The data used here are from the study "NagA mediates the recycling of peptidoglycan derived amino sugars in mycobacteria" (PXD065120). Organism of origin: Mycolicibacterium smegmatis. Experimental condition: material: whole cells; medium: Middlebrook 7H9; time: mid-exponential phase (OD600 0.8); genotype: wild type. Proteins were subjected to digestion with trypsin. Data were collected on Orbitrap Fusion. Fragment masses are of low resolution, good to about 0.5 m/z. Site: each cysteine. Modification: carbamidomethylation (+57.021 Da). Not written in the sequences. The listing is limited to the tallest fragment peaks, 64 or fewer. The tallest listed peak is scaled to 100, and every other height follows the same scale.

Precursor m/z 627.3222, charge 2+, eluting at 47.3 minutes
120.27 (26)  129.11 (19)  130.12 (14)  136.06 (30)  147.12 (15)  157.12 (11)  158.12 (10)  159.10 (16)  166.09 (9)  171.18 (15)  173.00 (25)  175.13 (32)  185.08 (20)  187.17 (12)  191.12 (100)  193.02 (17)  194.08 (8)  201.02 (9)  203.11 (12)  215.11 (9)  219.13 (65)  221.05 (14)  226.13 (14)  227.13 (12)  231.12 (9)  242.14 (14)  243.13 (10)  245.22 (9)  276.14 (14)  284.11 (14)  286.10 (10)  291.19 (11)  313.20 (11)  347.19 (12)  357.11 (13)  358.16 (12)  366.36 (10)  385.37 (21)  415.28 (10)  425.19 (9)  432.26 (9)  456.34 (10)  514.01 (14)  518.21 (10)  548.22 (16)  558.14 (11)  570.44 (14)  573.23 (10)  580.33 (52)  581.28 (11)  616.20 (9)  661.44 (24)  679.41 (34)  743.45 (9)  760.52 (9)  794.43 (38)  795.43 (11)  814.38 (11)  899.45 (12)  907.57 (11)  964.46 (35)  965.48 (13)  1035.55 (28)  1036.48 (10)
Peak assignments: y1 +K (147.12), y6 (580.33), y7 +V (679.41), y8 +D (794.43), y9 +L (907.57), y10 +G (964.46), y11 +A (1035.55), b2 +AF (219.13), b4 +AG (347.19), y1-H2O (129.11), b2-H2O (201.02), b9-H2O (814.38), a2 (191.12), a5 (432.26), y6 iso1 (581.28), y8 iso1 (795.43), y10 iso1 (965.48), y11 iso1 (1036.48)
Possible sequences:
- AFAGLDVGTTSSK, 99%
PTMs: none
Calculated monoisotopic mass: 1252.6299 Da
Mass error: -0.1 ppm
Explained intensity: 43%
Cleavages seen: 7 of 12
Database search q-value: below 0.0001
Measured neutral mass: 1252.630 Da
Order not fixed by the main ion series: A1-F2, G8-S12